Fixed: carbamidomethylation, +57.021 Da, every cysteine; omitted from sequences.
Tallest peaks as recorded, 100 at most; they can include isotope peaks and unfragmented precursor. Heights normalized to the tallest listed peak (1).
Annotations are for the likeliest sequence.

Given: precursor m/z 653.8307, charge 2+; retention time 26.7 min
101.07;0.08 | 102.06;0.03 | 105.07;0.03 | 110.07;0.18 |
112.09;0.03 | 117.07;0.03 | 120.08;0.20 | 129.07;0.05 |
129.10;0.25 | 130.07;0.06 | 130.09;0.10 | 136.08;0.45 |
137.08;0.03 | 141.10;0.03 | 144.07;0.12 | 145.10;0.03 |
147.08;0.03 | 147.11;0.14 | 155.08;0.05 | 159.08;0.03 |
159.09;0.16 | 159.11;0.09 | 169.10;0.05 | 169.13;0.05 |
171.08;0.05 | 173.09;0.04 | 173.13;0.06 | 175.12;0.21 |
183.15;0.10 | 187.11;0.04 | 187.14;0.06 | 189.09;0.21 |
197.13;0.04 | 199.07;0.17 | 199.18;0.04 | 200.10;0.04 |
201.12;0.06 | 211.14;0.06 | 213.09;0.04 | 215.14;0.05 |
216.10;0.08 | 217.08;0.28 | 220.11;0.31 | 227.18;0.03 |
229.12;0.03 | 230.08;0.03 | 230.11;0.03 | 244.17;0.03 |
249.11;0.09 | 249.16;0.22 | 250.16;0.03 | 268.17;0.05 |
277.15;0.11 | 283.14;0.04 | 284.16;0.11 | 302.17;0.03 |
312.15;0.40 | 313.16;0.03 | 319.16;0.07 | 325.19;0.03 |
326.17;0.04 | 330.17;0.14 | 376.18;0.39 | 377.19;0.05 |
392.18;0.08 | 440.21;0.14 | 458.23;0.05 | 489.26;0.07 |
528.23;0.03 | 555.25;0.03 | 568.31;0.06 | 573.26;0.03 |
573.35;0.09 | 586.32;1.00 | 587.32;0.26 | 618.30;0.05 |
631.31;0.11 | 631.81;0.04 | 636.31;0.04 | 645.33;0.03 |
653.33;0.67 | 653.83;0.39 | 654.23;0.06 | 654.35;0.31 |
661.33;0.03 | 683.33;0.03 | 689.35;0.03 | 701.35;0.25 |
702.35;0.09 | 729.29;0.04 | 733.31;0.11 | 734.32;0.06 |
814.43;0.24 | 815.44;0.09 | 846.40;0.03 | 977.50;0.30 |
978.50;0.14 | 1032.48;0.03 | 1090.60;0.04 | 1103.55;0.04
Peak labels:
y1 +K: 147.11
y3 +GD: 319.16
y4 +G: 376.18
y5 +I: 489.26
y6 +P: 586.32
y7 +D: 701.35
y8 +I: 814.43
y9 +Y: 977.50
b2 +DT: 217.08
b3 +I: 330.17
y1-18: 129.10
y1-17: 130.09
y6-18: 568.31
y7-18: 683.33
b2-18: 199.07
b3-18: 312.15
a2: 189.09
a3: 302.17
prec^2: 653.83
int(PI-28): 183.15
int(TI-28): 187.14
int(TI-18): 197.13
int(ID-28): 201.12
int(PI): 211.14
int(DP): 213.09
int(TI): 215.14
int(ID): 229.12
int(GGD): 230.08
int(IY-28): 249.16
int(PIG): 268.17
int(IY): 277.15
int(PIGG): 325.19
int(IDP): 326.17
int(YID): 392.18
int(PIGGD): 440.21
Y immonium: 136.08
Y immonium iso1: 137.08
int(IY-28) iso1: 250.16
b3-18 iso1: 313.16
y4 iso1: 377.19
y6 iso1: 587.32
y7 iso1: 702.35
y8 iso1: 815.44
y9 iso1: 978.50
Hits:
* DTIYIDPIGGDK, 99%
Modifications: none
Molecular formula: C58H91N13O21
Monoisotopic mass: 1305.6452 Da
Share of listed intensity explained: 60%
Bond coverage: 9 of 11
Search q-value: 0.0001
Source protein: E3 ubiquitin-protein ligase linker protein MMS1 (MMS1, Q06211)

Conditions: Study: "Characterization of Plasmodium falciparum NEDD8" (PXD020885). The biological source of the sample is Saccharomyces cerevisiae. Sample conditions: strain: BY4741; material: anti-HA immunoprecipitate of cell lysate; genotype: rub1 deletion expressing HA-tagged yeast Rub1; treatment: anti-HA immunoprecipitation; medium: YPD; extract: in-gel tryptic digest. Proteolysis was carried out with trypsin. These are HCD spectra acquired on Q Exactive HF.